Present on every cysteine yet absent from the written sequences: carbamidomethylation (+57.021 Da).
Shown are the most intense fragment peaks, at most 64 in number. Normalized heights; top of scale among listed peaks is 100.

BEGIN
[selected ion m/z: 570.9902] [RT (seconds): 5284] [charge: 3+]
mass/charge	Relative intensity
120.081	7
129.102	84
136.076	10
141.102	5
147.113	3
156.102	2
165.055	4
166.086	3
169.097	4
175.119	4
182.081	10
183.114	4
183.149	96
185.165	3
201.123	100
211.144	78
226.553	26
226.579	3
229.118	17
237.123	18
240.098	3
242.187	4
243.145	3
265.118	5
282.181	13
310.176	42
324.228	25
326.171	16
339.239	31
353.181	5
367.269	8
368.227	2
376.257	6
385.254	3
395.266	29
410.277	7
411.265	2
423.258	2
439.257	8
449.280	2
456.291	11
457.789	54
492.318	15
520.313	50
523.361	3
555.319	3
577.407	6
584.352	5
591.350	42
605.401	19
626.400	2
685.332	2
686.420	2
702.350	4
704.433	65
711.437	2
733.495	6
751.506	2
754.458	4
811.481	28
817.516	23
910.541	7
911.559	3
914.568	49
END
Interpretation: EQLLAM[+15.9949]VVGGIQAPIR
Confidence in the match: probable, 90%
PTMs: oxidation on M6
Mass error: -0.6 ppm
Bonds covered: 9 of 15
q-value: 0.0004
Protein: Large ribosomal subunit protein uL10 (rplJ, H9UF11)
Organism: Fervidobacterium pennivorans
Annotation: 175.119 y1, 240.098 b2-H2O, 353.181 b3-H2O, 368.227 y3-NH3, 385.254 y3, 456.291 y4, 555.319 b5, 584.352 y5, 685.332 b6-NH3, 702.350 b6, 754.458 y7, 811.481 y8, 910.541 y9
Probable second peptide in the scan: DLPIIAPIKY (2+, m/z 571.84): 182.081 y1, 229.118 b2, 310.176 y2, 326.171 b3, 423.258 y3, 439.257 b4, 520.313 y4, 591.350 y5, 704.433 y6, 817.516 y7, 914.568 y8

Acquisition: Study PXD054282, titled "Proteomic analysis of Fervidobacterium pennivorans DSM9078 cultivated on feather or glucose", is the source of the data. Taxon: Fervidobacterium pennivorans DSM 9078. Conditions of this sample: strain: DSM 9078; genome: CP003260. Enzyme: trypsin. Instrument | Orbitrap Exploris 480.